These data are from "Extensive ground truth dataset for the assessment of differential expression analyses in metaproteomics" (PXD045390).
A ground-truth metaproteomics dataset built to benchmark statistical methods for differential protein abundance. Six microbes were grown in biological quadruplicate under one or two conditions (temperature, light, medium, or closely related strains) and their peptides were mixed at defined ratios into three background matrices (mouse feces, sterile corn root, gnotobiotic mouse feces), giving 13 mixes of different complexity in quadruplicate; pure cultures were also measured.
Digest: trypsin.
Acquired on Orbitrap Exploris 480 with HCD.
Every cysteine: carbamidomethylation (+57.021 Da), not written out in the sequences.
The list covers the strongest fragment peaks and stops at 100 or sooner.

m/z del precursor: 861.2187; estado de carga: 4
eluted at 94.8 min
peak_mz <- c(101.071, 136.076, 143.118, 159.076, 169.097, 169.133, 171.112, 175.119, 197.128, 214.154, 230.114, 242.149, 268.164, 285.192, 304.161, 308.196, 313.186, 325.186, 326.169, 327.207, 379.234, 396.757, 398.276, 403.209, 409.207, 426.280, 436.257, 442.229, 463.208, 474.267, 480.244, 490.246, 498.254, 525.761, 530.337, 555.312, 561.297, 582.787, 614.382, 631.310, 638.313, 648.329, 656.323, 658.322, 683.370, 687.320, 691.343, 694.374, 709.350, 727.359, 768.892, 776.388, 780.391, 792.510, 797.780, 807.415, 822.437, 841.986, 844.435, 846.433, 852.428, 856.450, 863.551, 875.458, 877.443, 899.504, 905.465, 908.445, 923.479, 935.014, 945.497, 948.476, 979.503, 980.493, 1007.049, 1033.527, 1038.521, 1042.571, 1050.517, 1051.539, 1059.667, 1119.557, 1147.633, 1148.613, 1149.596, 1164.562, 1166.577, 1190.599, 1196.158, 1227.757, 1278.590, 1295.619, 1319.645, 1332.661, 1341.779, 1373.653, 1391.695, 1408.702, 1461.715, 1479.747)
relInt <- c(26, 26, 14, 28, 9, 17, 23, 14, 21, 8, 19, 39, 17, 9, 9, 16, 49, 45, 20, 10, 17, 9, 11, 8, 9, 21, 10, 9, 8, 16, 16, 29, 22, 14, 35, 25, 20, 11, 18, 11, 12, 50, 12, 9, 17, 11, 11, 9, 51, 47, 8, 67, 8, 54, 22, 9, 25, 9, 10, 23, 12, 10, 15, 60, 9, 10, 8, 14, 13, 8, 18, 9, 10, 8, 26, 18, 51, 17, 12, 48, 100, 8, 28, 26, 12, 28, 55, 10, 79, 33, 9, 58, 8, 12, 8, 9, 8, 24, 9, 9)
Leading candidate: SAAPVETAPVQPPLAGSADAQAANPAPVAPPVRPVK (prob. 90%)
Mods: none
Theoretical neutral mass: 3440.8416 Da
Precursor error: +1.2 ppm
Intensity explained: 42%
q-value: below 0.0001
Observed mass: 3440.846 Da
Order taken from the database: S1-A2, P4-T7, P9-V10, P13-L14, G16-S17, A20-N24, P25-A26, P27-V28, P30-K36
Labelled peaks:
792.51,y7
396.76,y7++
863.55,y8
1059.67,y10
530.34,y10++
1227.76,y12
614.38,y12++
841.99,y17++
899.50,y18++
935.01,y19++
1007.05,y21++
1042.57,y22++
1147.63,y24++
1196.16,y25++
797.78,y25+++
159.08,b2
230.11,b3
656.32,b7
727.36,b8
923.48,b10
1051.54,b11
638.31,b7-H2O
709.35,b8-H2O
905.47,b10-H2O
1033.53,b11-H2O
268.16,int APV
308.20,int PPL
325.19,int PVQ
326.17,int PVE
379.23,int PPLA
436.26,int QPPL
498.25,int PVETA
101.07,Q immonium
Probably mixed in: AVAALEQYVQSSGLER [z=2] - b2 171.11, y1 175.12, b3 242.15, y2 304.16, b4 313.19, y4 474.27, b6 555.31, y5 561.30, y6 648.33, b7 683.37, y7 776.39, b8 846.43, y8 875.46, b9 945.50, y9 1038.52, y10 1166.58, y11 1295.62, y12 1408.70, y13 1479.75